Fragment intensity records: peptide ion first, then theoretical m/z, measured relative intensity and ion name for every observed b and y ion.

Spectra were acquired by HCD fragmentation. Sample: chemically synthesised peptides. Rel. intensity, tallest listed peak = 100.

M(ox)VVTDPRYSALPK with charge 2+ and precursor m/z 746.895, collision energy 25
147.113 7 y1
244.166 100 y2
247.111 19 b2
346.180 26 b3
357.250 4 y3
466.272 26 y8++
562.254 33 b5
568.774 7 b10++
623.843 11 y11++
625.316 4 b11++
931.536 96 y8
1136.541 11 b10
1147.611 15 y10
1246.679 11 y11
1249.625 81 b11

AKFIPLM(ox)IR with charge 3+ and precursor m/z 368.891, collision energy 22
175.119 7 y1
200.139 10 b2
218.123 2 y3++
279.176 16 b5++
288.203 29 y2
323.191 81 y5++
335.718 2 b6++
347.208 9 b3
379.733 2 y6++
409.236 2 b7++
435.238 100 y3
460.292 51 b4
517.315 3 y8++
548.323 33 y4
557.345 34 b5
645.375 28 y5
670.429 9 b6

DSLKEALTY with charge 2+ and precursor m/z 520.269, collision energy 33
182.081 100 y1
203.066 8 b2
283.129 52 y2
316.150 2 b3
429.732 6 b8++
444.245 4 b4
573.288 11 b5
644.325 37 b6
724.388 7 y6
757.409 28 b7
837.472 3 y7
858.457 8 b8

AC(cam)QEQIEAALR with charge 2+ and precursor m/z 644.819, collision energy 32
175.119 47 y1
232.075 62 b2
288.203 21 y2
359.240 25 y3
360.134 19 b3
430.277 55 y4
489.176 14 b4
529.285 4 y9++
559.320 100 y5
609.301 8 y10++
617.235 6 b5
672.404 84 y6
730.319 7 b6
800.462 80 y7
859.361 7 b7
929.505 99 y8
1057.564 88 y9

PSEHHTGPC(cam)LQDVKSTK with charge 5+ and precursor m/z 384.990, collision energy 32
147.113 39 y1
185.092 11 b2
230.438 2 b6+++
232.147 2 y4++
248.160 14 y2
281.682 23 y5++
294.630 10 b5++
314.135 8 b3
335.193 57 y3
339.195 9 y6++
345.154 10 b6++
373.664 100 b7++
403.224 13 y7++
422.191 27 b8++
451.194 14 b4
459.766 15 y8++
463.287 33 y4
502.206 18 b9++
539.782 5 y9++
558.748 2 b10++
562.356 17 y5
588.253 9 b5
677.383 34 y6
689.300 4 b6
746.322 18 b7
805.441 11 y7

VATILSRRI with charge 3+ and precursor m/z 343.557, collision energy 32
132.102 1 y1
171.113 11 b2
266.172 7 y4++
288.203 6 y2
322.714 21 y5++
379.256 7 y6++
429.780 54 y7++
465.298 100 y8++
531.336 9 y4
644.420 7 y5
757.504 3 y6

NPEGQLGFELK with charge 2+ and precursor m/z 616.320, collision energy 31
147.113 27 y1
212.103 34 b2
260.197 40 y2
341.146 21 b3
389.239 14 y3
398.167 5 b4
526.226 5 b5
536.308 13 y4
559.298 100 y10++
593.329 80 y5
639.310 4 b6
696.331 2 b7
706.413 52 y6
834.472 8 y7
843.400 2 b8
891.493 84 y8
972.442 2 b9
1020.536 28 y9
1117.589 3 y10